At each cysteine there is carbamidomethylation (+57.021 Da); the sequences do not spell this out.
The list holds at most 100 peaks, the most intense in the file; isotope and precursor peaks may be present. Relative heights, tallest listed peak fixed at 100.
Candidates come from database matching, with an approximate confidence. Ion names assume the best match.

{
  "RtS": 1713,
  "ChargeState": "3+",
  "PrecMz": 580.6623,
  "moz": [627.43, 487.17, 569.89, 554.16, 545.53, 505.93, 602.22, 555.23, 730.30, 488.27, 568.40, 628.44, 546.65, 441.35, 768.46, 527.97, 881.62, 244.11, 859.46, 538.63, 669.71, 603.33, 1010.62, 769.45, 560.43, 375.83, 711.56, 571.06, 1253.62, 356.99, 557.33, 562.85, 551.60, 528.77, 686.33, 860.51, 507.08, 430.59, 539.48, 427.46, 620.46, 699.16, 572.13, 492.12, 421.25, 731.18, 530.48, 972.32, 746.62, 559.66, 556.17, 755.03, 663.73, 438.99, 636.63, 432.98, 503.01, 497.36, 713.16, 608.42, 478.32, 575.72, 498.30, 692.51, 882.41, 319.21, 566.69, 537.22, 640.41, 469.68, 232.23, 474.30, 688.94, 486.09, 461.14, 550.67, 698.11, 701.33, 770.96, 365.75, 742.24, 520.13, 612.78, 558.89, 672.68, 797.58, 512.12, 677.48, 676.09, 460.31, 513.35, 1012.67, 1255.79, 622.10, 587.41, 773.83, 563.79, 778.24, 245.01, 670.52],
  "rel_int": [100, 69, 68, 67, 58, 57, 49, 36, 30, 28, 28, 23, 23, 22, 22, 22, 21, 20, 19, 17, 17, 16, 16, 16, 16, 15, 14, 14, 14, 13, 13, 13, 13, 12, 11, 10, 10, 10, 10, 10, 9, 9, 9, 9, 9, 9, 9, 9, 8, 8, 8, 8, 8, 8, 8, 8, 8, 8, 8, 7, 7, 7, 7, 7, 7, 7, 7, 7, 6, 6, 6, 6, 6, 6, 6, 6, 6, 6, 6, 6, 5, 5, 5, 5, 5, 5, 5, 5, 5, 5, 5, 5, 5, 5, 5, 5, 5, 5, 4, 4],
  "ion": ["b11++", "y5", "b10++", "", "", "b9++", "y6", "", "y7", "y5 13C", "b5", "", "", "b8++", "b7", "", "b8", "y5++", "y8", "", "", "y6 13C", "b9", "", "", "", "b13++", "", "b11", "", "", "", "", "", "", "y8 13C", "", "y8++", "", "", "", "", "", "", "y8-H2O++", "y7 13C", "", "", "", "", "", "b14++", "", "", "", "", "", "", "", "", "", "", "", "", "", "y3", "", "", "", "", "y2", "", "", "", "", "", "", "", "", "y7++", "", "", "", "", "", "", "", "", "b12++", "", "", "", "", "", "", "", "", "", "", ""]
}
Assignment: KIVNITVLEQDPASGR
How sure: very strong, 99%
Modifications: none
Molecular formula: C75H130N22O25
Theoretical neutral mass: 1738.9577 Da
Error: +4.2 ppm
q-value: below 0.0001
Neutral mass: 1738.965 Da
Residues whose order the peaks leave open: K1-I5, T6-V7, G15-R16

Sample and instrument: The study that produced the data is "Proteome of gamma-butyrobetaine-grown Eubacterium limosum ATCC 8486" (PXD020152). Sample species: Eubacterium limosum. The sample: strain: ATCC 8486; genome: CP019962.1; material: cells; treatment: gamma-butyrobetaine as growth substrate; dose: 50 mM; medium: defined anaerobic low salt medium. Proteolytic enzyme: trypsin. Analysis was carried out on Orbitrap Fusion. Fragment m/z values are accurate only to about 0.5.